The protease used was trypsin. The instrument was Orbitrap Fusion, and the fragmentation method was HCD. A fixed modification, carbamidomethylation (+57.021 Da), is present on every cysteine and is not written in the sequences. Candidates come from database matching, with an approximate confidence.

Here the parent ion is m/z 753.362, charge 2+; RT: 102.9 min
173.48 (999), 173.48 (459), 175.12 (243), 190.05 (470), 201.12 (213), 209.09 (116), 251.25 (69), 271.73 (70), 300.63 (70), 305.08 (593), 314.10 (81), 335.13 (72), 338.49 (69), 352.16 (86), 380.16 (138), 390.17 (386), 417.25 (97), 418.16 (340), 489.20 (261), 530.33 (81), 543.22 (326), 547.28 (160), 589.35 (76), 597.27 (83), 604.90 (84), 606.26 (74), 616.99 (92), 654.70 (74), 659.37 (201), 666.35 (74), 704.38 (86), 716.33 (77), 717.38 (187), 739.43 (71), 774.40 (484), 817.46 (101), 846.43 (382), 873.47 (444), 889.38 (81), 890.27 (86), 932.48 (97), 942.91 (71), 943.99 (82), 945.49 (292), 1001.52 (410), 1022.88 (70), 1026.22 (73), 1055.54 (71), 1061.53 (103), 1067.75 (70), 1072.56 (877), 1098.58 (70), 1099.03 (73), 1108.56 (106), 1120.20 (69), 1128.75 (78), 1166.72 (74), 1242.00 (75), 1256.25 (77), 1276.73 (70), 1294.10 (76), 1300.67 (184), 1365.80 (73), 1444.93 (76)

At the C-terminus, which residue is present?
Arginine, R.

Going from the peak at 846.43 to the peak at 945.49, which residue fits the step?
Subtraction gives 99.06, which matches the residue mass of valine (V) (99.07).

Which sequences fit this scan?
EPGNYVEAVWWR 99%

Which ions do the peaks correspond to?
- y1, 175.12
- b2-H2O, 209.09
- b4-H2O, 380.16
- b5-H2O, 543.22
- y3, 547.28
- y5, 717.38
- y6, 846.43
- y7, 945.49
- y8, 1108.56